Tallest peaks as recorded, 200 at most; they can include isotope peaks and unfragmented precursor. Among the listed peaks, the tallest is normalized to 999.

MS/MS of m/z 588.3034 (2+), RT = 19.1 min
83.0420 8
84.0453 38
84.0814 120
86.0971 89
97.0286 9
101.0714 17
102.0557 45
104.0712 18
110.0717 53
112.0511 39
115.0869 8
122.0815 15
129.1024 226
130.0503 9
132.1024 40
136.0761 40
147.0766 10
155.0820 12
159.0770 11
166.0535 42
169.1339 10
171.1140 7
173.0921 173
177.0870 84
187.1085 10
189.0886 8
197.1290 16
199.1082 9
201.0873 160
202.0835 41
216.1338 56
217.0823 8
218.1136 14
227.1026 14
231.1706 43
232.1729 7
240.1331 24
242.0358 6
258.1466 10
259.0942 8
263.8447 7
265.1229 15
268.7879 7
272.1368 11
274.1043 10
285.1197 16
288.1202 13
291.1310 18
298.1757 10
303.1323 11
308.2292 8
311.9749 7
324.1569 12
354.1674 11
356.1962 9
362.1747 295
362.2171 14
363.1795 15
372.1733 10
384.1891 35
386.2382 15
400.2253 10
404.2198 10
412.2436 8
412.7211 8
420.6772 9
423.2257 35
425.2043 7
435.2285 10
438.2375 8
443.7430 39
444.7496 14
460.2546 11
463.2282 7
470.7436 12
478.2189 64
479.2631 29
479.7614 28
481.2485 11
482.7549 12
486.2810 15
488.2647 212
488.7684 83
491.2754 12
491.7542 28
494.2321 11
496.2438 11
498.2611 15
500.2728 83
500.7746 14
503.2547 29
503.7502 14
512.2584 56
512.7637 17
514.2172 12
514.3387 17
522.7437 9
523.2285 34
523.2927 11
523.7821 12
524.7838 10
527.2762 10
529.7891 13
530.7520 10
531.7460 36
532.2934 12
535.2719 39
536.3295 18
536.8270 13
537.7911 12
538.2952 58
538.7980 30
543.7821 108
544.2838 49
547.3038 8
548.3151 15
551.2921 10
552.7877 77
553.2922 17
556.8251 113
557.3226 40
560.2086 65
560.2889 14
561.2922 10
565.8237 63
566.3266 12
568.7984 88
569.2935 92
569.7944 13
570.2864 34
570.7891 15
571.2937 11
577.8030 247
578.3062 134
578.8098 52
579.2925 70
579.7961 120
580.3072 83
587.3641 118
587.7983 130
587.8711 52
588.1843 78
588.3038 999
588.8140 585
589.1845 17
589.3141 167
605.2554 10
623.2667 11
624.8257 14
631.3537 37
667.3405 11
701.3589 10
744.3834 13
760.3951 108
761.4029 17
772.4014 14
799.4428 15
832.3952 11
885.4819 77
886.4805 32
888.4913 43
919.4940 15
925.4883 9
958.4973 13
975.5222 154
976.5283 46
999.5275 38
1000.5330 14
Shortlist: {"AESKERALNSA": "very strong, 99%"}
Mods: none
Molecular formula: C47H82N16O19
Monoisotopic mass: 1174.5942 Da
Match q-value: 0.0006
Taxon: Homo sapiens
Order not fixed by the main ion series: none
Assigned peaks:
* 84.0453 = E-H2O immonium
* 84.0814 = K-NH3 immonium
* 86.0971 = L/I immonium
* 102.0557 = E immonium
* 159.0770 = y2-H2O
* 173.0921 = a2
* 177.0870 = y2
* 201.0873 = b2
* 274.1043 = y3-NH3
* 288.1202 = b3
* 291.1310 = y3
* 404.2198 = y4
* 479.2631 = y9-H2O(2+)
* 479.7614 = y9-H2O(2+) 13C
* 488.2647 = y9(2+)
* 488.7684 = y9(2+) 13C
* 491.7542 = b9-NH3(2+)
* 535.2719 = b10-NH3(2+)
* 543.7821 = b10(2+)
* 544.2838 = b10(2+) 13C
* 552.7877 = y10(2+)
* 553.2922 = y10(2+) 13C
* 579.7961 = prec-NH3(2+)
* 588.3038 = prec(2+)
* 631.3537 = y6
* 701.3589 = b6
* 760.3951 = y7
* 761.4029 = y7 13C
* 772.4014 = b7
* 885.4819 = b8
* 886.4805 = b8 13C
* 888.4913 = y8
* 958.4973 = y9-NH3
* 975.5222 = y9
* 976.5283 = y9 13C
* 999.5275 = b9
* 1000.5330 = b9 13C

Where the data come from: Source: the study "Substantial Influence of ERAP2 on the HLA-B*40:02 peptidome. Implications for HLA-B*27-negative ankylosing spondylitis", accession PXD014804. Source organism: Homo sapiens. Sample details: strain: HMy2.C1R transfected with HLA-B*40:02; material: B lymphoblastoid cells; extract: HLA class I-bound peptides (W6/32 immunoaffinity, acid elution). A protease was not used on the sample before the peptides were measured. Acquired on Q Exactive with HCD.